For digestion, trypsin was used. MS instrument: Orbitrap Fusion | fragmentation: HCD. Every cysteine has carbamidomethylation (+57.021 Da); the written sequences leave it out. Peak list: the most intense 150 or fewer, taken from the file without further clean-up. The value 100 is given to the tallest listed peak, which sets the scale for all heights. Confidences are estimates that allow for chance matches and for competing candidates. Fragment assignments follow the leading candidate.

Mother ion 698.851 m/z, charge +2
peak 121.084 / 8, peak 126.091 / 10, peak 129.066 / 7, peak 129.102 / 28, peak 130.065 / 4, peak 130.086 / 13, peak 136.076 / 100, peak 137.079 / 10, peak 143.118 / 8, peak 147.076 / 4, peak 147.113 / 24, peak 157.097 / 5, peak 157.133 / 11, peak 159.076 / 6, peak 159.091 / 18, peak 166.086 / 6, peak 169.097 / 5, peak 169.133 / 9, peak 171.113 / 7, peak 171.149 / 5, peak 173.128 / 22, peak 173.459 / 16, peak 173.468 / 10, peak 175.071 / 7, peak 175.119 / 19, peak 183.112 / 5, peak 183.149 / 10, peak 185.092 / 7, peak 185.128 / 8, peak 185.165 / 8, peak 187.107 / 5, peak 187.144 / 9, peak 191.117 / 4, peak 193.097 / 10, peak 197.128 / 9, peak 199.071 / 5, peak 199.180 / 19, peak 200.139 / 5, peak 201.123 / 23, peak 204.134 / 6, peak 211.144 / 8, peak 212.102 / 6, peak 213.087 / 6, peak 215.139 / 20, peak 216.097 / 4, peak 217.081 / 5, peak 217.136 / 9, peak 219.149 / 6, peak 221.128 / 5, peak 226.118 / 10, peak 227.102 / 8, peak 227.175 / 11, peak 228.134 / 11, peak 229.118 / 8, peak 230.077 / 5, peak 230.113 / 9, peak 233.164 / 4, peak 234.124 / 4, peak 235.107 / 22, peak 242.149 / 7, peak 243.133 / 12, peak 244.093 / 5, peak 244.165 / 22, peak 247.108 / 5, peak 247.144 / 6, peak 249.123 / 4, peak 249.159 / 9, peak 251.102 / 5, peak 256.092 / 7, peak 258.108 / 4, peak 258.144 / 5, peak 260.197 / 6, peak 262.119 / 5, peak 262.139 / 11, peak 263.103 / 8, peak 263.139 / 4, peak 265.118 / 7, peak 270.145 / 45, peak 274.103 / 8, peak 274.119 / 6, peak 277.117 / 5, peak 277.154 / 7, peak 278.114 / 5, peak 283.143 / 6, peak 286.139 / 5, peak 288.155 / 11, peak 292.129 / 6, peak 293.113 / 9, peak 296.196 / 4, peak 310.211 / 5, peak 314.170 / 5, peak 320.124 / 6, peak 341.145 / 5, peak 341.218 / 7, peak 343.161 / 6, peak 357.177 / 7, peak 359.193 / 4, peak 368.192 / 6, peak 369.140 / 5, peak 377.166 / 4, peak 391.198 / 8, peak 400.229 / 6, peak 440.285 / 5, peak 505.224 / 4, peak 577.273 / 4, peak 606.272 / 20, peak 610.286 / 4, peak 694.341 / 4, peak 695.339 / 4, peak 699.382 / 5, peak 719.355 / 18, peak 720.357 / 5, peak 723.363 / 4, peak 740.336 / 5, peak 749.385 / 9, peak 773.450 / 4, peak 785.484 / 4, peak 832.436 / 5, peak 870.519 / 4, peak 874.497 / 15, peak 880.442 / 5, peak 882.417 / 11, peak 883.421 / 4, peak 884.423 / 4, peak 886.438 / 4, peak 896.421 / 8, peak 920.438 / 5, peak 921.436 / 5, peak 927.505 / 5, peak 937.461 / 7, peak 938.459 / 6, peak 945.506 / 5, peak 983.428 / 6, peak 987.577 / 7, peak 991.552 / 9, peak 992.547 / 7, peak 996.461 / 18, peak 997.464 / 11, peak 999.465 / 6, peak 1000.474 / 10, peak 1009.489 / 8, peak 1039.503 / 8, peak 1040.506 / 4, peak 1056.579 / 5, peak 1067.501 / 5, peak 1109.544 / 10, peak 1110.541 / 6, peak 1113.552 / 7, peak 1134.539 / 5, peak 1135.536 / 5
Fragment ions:
| m/z | ion |
|---|---|
| 129.102 | y1-H2O |
| 130.086 | y1-NH3 |
| 136.076 | Y immonium |
| 137.079 | Y immonium M+1 |
| 147.076 | a2 |
| 147.113 | y1 |
| 175.071 | b2 |
| 262.139 | y2 |
| 270.145 | b3-H2O |
| 288.155 | b3 |
| 341.218 | internal LLN |
| 377.166 | y3 |
| 391.198 | internal LNY |
| 505.224 | y4 |
| 606.272 | y5 |
| 719.355 | y6 |
| 720.357 | y6 M+1 |
| 882.417 | y7 |
| 883.421 | y7 M+1 |
| 884.423 | y7 M+2 |
| 996.461 | y8 |
| 997.464 | y8 M+1 |
| 1109.544 | y9 |
| 1110.541 | y9 M+1 |
Suggested sequence: SSLLNYLTQDDK
Confidence: firm, 99%
Runners-up: none found
Mods: none; Chemical formula: C60H97N15O23; Bond coverage: 10 of 11; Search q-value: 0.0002; Observed mass: 1395.687 Da